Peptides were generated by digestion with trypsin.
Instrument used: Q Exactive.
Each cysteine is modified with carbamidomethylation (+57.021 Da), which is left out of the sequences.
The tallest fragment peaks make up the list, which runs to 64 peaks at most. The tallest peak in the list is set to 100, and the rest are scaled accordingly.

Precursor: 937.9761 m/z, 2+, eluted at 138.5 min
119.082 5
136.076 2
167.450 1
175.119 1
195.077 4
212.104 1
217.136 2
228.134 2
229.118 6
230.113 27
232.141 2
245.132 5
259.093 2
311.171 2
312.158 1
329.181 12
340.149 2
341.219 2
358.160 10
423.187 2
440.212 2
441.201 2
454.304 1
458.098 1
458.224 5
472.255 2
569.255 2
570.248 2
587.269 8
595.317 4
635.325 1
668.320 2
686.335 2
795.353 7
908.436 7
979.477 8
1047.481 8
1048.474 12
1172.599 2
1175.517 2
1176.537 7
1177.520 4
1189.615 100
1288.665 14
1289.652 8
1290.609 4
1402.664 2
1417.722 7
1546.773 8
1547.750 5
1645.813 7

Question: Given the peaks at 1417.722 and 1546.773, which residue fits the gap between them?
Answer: Taking the difference yields 129.051, in agreement with glutamate (E), residue mass 129.043.

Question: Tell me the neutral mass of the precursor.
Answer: Multiplying (m/z − 1.00728) by 2 gives a neutral mass of 1873.938 Da.

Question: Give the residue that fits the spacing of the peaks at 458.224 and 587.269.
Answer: Observed difference: 129.045. Matching residue: glutamate (E). Residue mass: 129.043.

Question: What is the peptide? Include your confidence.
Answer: TQVEEVPLALCQFQGR (almost certain, 99%)

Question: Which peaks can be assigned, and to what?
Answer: {"y1": 175.119, "y2": 232.141, "y5": 635.325, "y6": 795.353, "y7": 908.436, "y8": 979.477, "y10": 1189.615, "y12": 1417.722, "y13": 1546.773, "b2": 230.113, "b3": 329.181, "b4": 458.224, "b5": 587.269, "b6": 686.335, "b2-H2O": 212.104, "b3-H2O": 311.171, "b3-NH3": 312.158, "b4-H2O": 440.212, "b4-NH3": 441.201, "b5-H2O": 569.255, "b6-H2O": 668.320, "internal QV": 228.134, "internal VE": 229.118, "internal EE": 259.093, "internal VEE-H2O": 340.149, "internal VEE": 358.160}

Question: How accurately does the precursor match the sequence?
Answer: Compared with the calculated m/z (937.9751), the error amounts to +1.1 ppm.